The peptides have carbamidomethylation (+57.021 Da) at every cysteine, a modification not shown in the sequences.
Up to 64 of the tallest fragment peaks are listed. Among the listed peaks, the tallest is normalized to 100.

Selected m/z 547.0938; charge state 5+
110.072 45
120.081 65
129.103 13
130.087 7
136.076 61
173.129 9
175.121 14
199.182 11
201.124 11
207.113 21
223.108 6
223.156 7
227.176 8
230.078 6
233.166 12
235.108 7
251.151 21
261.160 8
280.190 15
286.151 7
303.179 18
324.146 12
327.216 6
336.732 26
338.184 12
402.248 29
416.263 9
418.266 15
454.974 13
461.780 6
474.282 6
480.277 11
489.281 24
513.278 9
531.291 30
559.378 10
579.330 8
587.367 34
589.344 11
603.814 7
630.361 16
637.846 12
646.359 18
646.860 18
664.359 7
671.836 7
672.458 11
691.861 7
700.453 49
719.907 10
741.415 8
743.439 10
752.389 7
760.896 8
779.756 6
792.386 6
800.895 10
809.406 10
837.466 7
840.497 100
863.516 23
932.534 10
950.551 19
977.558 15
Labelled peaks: 175.121 = y1, 303.179 = y2, 402.248 = y3, 531.291 = y4, 630.361 = y5, 743.439 = y6, 840.497 = y7, 977.558 = y8, 489.281 = y8++, 589.344 = y10++, 646.359 = y11++, 760.896 = y13++, 327.216 = b3, 587.367 = b5, 700.453 = b6, 863.516 = b7, 950.551 = b8, 286.151 = y2-NH3, 513.278 = y4-H2O, 480.277 = y8-H2O++, 637.846 = y11-NH3++, 752.389 = y13-NH3++, 809.406 = y14-NH3++, 932.534 = b8-H2O, 559.378 = a5, 672.458 = a6, 173.129 = int(SI-CO), 201.124 = int(SI), 207.113 = int(SF-CO), 223.156 = int(IH-CO), 230.078 = int(ND), 233.166 = int(LF-CO), 235.108 = int(SF), 251.151 = int(IH), 261.160 = int(LF), 338.184 = int(SIH), 474.282 = int(GRLF), 110.072 = immonium H, 120.081 = immonium F, 136.076 = immonium Y, 646.860 = y11++ M+1
Candidates:
* LGRLFLYSFNDNNSIHPLVEVQR [very strong, 99%]
PTMs: none | Formula: C124H191N35O35 | Theoretical neutral mass: 2730.4242 Da | Error: +3.1 ppm | Source protein: Diphthine methyltransferase (DPH7, Q9BTV6) | Position in protein: 63-85 | Species: Homo sapiens | Measured neutral mass: 2730.433 Da | Order not fixed by the main ion series: L1-R3, L4-F5, F9-N10, D11-N12, S14-I15

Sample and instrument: Organism: Homo sapiens. The protein sample was treated with trypsin for digestion. The fragmentation method was HCD.